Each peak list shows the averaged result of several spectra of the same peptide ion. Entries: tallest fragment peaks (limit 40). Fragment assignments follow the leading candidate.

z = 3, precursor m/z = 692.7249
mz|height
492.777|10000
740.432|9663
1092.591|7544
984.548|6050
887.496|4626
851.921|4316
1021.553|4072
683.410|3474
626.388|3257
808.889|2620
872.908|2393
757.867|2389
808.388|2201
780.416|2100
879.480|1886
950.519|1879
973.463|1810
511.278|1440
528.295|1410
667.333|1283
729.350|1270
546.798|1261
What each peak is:
626.388,y6
683.410,y7
740.432,y8
887.496,y9
984.548,y10
492.777,y10^2
528.295,y11^2
667.333,b6
780.416,b7
879.480,b8
950.519,b9
1021.553,b10
511.278,b10^2
1092.591,b11
546.798,b11^2
Leading candidate: LDLSTHIVAAAPFGGPIAAVR (99%)
Chemical formula: C95H154N26O26; Monoisotopic mass: 2075.1528 Da; Explained intensity: 78%; Backbone bonds with an ion: 10 of 20

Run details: The material is from Zea mays. For these spectra the fragmentation method was CID.